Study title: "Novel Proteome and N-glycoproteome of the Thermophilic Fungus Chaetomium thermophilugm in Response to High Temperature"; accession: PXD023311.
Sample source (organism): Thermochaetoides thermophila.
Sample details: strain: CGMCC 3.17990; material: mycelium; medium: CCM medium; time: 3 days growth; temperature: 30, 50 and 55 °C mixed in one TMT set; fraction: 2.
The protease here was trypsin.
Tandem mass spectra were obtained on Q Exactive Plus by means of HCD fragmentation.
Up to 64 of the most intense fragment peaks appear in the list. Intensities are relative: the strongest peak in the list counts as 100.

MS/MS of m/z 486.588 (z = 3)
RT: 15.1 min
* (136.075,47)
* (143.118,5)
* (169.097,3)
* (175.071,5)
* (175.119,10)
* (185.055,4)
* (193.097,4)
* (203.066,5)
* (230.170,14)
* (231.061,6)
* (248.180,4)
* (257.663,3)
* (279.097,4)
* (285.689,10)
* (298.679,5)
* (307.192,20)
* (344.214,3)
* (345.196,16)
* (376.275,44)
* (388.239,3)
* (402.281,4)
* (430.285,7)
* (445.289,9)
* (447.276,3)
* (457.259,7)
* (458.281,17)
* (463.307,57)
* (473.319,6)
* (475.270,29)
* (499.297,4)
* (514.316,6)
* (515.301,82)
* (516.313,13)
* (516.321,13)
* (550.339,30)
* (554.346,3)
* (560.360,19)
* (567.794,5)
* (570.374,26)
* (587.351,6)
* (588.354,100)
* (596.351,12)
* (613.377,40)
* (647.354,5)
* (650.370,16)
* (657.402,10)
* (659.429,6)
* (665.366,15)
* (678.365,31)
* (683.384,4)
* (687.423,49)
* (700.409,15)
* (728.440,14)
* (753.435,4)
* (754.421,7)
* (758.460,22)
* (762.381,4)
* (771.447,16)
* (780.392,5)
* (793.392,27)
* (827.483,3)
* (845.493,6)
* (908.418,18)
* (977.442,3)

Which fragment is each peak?
- 136.075: Imm-Y
- 175.071: int(SS)
- 185.055: int(DS-H2O)
- 203.066: int(DS)
- 230.170: cleaved tag
- 231.061: int(DD)
- 279.097: int(YD)
- 345.196: b1
- 376.275: y1
- 430.285: a2
- 458.281: b2
- 463.307: y2
- 515.301: b3
- 550.339: y3
- 647.354: y4-H2O
- 650.370: a4
- 665.366: y4
- 678.365: b4
- 762.381: y5-H2O
- 780.392: y5
- 793.392: b5
- 908.418: b6
- 977.442: b7-H2O

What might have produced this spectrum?
(+229.16)-DIGYDDSSK(+229.16)
Match probability: 99%

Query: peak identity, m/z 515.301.
m/z 515.301, ion b3, the first 3 residues (DIG), charge 1+.

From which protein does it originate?
S-adenosylmethionine synthase (CTHT_0009260, G0S098, Chaetomium thermophilum), residues 92 to 100.